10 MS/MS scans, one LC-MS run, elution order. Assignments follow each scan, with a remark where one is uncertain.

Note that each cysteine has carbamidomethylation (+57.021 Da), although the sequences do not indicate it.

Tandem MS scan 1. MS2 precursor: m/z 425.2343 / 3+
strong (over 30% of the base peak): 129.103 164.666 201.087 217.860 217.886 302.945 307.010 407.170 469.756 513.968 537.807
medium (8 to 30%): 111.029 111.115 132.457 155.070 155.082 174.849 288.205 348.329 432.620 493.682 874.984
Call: no confident match

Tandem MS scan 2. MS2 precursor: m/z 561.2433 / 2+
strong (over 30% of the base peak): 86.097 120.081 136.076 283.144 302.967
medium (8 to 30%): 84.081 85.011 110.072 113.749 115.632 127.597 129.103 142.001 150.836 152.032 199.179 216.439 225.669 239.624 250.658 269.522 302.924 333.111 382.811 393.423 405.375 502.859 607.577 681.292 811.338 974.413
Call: FYEDYQEK
Estimated confidence: 65%
Alternatives: nothing close
Annotation: 84.081 K-17 immonium | 120.081 F immonium | 129.103 y1-18 | 136.076 Y immonium | 283.144 a2 | 811.338 y6 | 974.413 y7

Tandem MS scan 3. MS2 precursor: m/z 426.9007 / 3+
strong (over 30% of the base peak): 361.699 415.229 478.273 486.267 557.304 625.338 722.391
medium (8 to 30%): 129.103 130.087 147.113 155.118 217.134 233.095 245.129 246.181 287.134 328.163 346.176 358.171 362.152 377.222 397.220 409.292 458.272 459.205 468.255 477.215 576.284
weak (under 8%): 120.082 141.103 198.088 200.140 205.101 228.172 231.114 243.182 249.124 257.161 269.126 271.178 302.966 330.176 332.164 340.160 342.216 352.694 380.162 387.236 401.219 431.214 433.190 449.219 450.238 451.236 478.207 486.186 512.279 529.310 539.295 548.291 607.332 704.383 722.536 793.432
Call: unassigned

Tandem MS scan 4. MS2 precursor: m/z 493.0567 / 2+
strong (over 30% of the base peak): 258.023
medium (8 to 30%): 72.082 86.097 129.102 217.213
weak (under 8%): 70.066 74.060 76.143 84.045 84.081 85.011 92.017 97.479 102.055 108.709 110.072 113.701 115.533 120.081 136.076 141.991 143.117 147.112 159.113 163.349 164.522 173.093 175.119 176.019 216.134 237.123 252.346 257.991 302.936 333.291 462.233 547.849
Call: none found

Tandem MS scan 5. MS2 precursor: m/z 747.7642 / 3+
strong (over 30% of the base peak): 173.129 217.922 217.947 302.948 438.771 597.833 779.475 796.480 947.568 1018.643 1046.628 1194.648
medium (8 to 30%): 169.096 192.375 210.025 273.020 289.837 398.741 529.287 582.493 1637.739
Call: GLRPLELPAVPATEPGNKKPR at M+1
Estimated confidence: 85%
Alternatives: nothing close
Molecular formula: C100H170N30O28; Stretches of unproven order: G1-L7, P11-E14, P15-R21
Annotation: 169.096 internal PA | 398.741 y7^2 | 438.771 b8^2 | 597.833 y11^2 | 779.475 b7 | 796.480 y7 | 947.568 b9 | 1018.643 a10 | 1046.628 b10 | 1194.648 y11

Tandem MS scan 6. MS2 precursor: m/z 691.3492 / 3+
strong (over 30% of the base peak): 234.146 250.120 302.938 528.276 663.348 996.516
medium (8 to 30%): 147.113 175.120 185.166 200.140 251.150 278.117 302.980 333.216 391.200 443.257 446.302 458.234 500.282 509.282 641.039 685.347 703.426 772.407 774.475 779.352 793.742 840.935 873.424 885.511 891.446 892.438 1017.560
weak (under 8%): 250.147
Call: unassigned

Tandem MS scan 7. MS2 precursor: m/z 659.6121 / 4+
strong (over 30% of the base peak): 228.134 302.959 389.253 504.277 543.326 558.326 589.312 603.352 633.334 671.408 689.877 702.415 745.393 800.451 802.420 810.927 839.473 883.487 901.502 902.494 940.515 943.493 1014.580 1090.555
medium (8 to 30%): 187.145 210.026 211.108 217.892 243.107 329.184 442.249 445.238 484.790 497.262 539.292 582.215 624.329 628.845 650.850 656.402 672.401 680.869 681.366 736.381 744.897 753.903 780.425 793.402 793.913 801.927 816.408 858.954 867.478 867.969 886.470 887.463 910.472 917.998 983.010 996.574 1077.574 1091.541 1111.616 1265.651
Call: no confident match

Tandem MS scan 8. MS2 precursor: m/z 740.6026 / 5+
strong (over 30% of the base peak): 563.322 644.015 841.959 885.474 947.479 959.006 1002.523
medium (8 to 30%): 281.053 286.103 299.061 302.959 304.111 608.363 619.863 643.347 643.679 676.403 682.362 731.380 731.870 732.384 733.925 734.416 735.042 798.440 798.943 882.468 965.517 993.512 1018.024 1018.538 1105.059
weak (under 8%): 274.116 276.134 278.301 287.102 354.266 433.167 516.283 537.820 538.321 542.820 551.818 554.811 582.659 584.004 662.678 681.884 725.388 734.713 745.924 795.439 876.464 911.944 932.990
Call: AIKGPHLANSILFQSSGLTNGIIEEKDIHEELPK
Estimated confidence: 60%
Alternatives: nothing close
Annotation: 542.820 b11-18^2 | 551.818 b11^2 | 554.811 y9^2 | 608.363 b12^2 | 731.380 y12-18^2 | 731.870 y12-17^2 | 745.924 b14^2 | 882.468 y15^2 | 932.990 y16^2 | 1018.024 y18^2 | 1105.059 y20^2

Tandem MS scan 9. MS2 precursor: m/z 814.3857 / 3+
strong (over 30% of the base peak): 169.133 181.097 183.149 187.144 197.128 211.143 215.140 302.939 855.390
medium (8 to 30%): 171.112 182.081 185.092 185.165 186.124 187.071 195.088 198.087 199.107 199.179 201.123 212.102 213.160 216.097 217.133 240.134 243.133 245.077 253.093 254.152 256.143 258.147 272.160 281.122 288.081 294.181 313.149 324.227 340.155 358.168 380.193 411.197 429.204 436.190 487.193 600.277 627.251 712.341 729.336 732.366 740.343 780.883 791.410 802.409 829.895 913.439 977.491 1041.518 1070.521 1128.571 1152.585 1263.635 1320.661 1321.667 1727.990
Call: none found

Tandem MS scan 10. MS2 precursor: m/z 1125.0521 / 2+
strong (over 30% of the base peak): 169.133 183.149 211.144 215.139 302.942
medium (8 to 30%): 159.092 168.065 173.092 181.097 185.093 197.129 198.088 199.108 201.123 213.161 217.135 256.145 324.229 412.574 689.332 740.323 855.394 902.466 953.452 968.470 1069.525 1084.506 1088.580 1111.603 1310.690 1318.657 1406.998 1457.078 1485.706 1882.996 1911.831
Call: no peptide assigned

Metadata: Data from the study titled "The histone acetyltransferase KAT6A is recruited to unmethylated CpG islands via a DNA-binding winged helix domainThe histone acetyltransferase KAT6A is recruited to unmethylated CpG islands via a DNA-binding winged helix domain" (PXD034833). The sample was taken from Homo sapiens. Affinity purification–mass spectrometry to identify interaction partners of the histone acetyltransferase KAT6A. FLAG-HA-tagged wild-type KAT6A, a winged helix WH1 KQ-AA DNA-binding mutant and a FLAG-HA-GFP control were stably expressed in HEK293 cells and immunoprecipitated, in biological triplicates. Conditions of this sample: strain: HEK293; material: cells; extract: FLAG immunoprecipitation. Digestion protease: trypsin. Instrument: Q Exactive HF; fragmentation: HCD.